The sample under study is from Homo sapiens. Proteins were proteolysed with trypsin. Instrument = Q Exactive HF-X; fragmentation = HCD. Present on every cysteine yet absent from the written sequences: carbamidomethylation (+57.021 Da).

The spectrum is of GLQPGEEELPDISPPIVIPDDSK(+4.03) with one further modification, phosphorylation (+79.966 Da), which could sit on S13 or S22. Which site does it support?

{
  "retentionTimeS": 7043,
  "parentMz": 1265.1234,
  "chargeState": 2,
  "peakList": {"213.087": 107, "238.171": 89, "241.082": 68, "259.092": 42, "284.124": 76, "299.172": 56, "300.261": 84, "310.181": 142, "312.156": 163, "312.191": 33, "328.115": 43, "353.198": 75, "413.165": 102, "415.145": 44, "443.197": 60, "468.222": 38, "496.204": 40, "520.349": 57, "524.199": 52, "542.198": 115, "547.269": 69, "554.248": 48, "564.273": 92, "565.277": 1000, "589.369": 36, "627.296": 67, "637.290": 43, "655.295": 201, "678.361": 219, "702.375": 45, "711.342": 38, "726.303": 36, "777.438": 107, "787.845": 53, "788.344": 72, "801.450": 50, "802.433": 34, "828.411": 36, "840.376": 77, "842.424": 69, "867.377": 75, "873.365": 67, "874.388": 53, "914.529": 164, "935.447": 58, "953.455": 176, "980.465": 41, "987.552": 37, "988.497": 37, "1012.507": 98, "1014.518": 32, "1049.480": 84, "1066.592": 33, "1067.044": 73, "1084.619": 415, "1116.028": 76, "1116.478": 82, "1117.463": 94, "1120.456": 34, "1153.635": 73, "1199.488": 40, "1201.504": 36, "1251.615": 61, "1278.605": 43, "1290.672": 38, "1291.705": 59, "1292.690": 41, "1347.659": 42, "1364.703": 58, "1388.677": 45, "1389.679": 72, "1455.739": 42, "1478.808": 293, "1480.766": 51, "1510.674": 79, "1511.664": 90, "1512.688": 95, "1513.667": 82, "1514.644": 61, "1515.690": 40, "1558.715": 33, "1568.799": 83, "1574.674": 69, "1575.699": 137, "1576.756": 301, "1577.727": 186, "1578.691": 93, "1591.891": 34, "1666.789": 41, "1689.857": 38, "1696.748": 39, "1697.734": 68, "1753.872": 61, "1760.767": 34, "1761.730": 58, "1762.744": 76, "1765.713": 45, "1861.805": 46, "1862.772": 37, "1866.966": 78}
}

The modification lies on S13, hence GLQPGEEELPDIS(+79.97)PPIVIPDDSK(+4.03). The signal assigned to y5 at 565.277, y6 at 678.361 and y10 at 1084.619 is compatible with S13 and not with S22.

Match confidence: 0.99
Fragment matches: [(565.277, "y5"), (1084.619, "y10"), (1576.756, "y14"), (1478.808, "y14-H3PO4"), (678.361, "y6"), (655.295, "int(PGEEEL)"), (953.455, "b9"), (777.438, "y7"), (213.087, "int(PD)"), (413.165, "int(PGEE)"), (564.273, "b6-H2O"), (238.171, "y2"), (1866.966, "b18-H3PO4"), (840.376, "b8"), (284.124, "int(PGE)"), (1116.028, "y20++"), (353.198, "y3"), (1067.044, "y20-H3PO4++"), (1153.635, "y11-H3PO4"), (547.269, "y5-H2O"), (241.082, "int(EE-H2O)"), (1753.872, "b17-H3PO4"), (1251.615, "y11"), (935.447, "b9-H2O"), (1364.703, "y12"), (520.349, "int(PPIVI)"), (299.172, "b3"), (415.145, "int(PDDS)"), (1278.605, "b12"), (328.115, "int(PDD)"), (1347.659, "b13-H3PO4"), (259.092, "int(EE)"), (711.342, "b7"), (1689.857, "y15"), (468.222, "y4"), (987.552, "y9"), (1591.891, "y15-H3PO4"), (1066.592, "y10-H2O")]